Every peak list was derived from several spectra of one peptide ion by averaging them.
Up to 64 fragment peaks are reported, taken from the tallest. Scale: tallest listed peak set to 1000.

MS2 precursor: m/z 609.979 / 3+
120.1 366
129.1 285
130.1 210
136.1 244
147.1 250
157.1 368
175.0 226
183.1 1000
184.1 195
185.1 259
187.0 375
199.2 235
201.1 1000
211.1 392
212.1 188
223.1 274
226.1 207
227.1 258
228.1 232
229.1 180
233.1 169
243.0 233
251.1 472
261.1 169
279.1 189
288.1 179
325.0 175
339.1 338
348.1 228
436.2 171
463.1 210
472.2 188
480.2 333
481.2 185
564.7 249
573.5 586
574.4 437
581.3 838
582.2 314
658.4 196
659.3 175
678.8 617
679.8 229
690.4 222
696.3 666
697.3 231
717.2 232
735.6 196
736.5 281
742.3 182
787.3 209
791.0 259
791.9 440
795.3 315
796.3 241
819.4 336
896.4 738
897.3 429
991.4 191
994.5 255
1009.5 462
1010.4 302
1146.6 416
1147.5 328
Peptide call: EVQN[Deamidated]PIHLTVDTGFTR
Confidence: high
Lower-ranked matches: EVQ[Deamidated]NPIHLTVDTGFTR, very low
These differ only in where the modification sits.
Elemental formula: C80H126N22O27
Bonds covered: 10 of 15
Residues the ladder does not order: E1-Q3, P5-I6, G13-T15
Fragment matches (best match): {"y1": 175.0, "y4": 480.2, "y5": 581.3, "y6": 696.3, "y7": 795.3, "y8": 896.4, "y9": 1009.5, "y10": 1146.6, "y10²⁺": 573.5, "y12²⁺": 678.8, "y13²⁺": 736.5, "b4": 472.2, "b7": 819.4, "y1-H2O": 157.1, "b2-H2O": 211.1, "b3-H2O": 339.1, "a2": 201.1, "imm F": 120.1, "y5 isotope": 582.2, "y6 isotope": 697.3, "y8 isotope": 897.3, "y9 isotope": 1010.4, "y10 isotope": 1147.5}

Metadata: Biological source: Zea mays. Fragmentation mode: HCD. Fragments were measured at unit resolution, so match them within 0.5 m/z.